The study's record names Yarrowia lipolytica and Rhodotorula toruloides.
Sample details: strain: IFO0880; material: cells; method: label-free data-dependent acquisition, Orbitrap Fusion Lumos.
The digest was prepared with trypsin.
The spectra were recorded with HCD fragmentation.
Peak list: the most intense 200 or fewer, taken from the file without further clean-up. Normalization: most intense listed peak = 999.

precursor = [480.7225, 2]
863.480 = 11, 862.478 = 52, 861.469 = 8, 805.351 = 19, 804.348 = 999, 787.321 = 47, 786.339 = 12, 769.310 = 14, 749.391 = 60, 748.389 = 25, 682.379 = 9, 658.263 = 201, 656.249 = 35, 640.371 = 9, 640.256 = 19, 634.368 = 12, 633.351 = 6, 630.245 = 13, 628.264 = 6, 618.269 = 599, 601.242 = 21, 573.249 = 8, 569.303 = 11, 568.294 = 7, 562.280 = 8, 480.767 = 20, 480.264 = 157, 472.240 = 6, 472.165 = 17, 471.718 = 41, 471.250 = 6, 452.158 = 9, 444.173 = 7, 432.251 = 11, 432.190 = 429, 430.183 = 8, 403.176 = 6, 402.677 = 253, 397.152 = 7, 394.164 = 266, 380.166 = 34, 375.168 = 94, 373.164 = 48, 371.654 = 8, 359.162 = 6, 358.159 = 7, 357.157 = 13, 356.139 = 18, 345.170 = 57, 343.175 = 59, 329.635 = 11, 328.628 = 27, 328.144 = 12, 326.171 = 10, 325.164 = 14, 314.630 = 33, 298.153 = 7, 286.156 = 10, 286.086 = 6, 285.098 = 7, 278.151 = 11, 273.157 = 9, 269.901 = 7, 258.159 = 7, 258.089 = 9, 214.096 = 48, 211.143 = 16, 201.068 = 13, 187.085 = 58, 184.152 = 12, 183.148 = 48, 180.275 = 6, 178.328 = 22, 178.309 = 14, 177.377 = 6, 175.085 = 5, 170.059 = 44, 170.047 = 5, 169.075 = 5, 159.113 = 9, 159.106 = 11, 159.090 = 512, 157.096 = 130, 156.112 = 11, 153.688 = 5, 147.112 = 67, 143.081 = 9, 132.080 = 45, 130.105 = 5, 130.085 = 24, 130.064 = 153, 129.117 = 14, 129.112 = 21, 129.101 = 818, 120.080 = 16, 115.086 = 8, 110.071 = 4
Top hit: GVWWGC(+125.05)K
Match probability: 0.99
PTMs: N-ethylmaleimide on C6
Formula: C46H61N11O10S
Monoisotopic mass: 959.4324 Da
Measured neutral mass: 959.430 Da
Peak annotations: 804.348 (y5), 129.101 (a2), 618.269 (y4), 159.090 (imm. W), 432.190 (y3), 394.164 (y5-NH3++), 402.677 (y5++), 157.096 (b2), 375.168 (y2), 147.112 (y1), 343.175 (b3), 345.170 (int WW-CO), 373.164 (int WW), 787.321 (y5-NH3), 471.718 (prec-H2O++), 130.085 (y1-NH3), 601.242 (y4-NH3), 805.351 (y5 M+1), 472.165 (int WGC(+125.05)), 325.164 (b3-H2O), 357.157 (y2-H2O), 286.156 (int VW), 258.089 (int GC(+125.05)-CO), 430.183 (int WWG), 258.159 (int VW-CO), 286.086 (int GC(+125.05)), 403.176 (y5++ M+1)